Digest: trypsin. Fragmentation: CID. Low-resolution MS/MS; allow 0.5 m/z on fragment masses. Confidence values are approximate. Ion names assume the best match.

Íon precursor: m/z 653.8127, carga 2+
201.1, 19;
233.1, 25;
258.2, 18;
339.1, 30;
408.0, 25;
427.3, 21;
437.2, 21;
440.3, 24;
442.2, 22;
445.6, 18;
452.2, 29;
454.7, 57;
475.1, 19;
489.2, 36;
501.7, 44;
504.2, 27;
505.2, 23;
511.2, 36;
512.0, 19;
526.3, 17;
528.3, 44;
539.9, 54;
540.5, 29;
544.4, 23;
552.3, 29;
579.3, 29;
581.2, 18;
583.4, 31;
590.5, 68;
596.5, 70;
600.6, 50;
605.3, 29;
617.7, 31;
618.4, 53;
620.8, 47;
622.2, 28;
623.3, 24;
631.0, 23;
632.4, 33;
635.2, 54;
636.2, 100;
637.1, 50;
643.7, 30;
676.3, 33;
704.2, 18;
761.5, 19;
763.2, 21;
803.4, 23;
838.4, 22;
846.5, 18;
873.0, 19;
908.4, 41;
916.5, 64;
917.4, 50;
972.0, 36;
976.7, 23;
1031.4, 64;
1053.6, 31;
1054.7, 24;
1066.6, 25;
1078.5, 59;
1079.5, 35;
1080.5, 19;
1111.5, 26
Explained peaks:
- y4, 504.2
- y5 +Q, 632.4
- y6 +E, 761.5
- y7 +M[+15.9949], 908.4
- y7 2+, 454.7
- y8 2+ +L, 511.2
- y9 +G, 1078.5
- y9 2+, 539.9
- y10 2+ +L, 596.5
- b7, 803.4
- b8 +I, 916.5
- b9 +D, 1031.4
- b5-H2O, 528.3
- a2, 201.1
- a3 or y2-H2O, 258.2
- y9 iso1, 1079.5
Putative peptide: DLGLM[+15.9949]EQIDEK (99%)
Modified residues: oxidation on M5
Formula: C54H91N13O22S
Theoretical neutral mass: 1305.6122 Da
Backbone bonds with an ion: 9 of 10
Order not fixed by the main ion series: E10-K11